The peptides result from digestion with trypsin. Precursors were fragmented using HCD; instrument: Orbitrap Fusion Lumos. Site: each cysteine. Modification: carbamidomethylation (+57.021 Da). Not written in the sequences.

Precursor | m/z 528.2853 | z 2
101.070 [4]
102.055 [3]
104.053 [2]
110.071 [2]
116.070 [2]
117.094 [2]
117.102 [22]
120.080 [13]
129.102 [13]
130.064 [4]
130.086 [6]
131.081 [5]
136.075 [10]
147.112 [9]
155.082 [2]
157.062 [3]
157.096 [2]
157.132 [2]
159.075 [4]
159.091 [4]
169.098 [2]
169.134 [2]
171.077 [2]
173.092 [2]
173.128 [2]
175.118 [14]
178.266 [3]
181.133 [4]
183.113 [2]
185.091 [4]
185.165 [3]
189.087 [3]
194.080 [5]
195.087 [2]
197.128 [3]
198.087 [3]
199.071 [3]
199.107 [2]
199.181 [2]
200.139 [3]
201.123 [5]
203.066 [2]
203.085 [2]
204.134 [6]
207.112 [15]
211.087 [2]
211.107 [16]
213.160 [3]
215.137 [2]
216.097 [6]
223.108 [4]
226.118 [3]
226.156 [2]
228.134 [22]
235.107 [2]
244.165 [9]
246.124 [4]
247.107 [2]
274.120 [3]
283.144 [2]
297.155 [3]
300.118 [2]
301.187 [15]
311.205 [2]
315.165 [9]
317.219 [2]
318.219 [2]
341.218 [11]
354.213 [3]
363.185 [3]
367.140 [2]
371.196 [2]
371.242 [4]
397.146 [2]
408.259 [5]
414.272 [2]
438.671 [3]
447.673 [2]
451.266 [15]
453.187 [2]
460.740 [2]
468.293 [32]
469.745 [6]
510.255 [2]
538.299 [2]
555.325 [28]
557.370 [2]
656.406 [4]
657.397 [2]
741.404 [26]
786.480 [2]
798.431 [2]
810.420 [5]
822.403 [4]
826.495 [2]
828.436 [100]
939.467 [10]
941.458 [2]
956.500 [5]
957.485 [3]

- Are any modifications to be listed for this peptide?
  No.

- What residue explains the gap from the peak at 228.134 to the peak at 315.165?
  Taking the difference yields 87.031, in agreement with serine (S), residue mass 87.032.

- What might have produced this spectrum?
  VQSWSPPVR
Match probability: 99%

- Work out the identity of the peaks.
  175.118,y1
371.242,y3
468.293,y4
555.325,y5
741.404,y6
828.436,y7
956.500,y8
228.134,b2
315.165,b3
354.213,y3-NH3
451.266,y4-NH3
538.299,y5-NH3
810.420,y7-H2O
939.467,y8-NH3
469.745,y8-H2O++
211.107,b2-NH3
297.155,b3-H2O
200.139,a2
157.096,internal-SP-CO
169.134,internal-PV-CO
185.091,internal-SP
197.128,internal-PV
198.087,internal-QS-H2O
216.097,internal-QS
246.124,internal-SW-CO
274.120,internal-SW
101.070,imm. Q
159.091,imm. W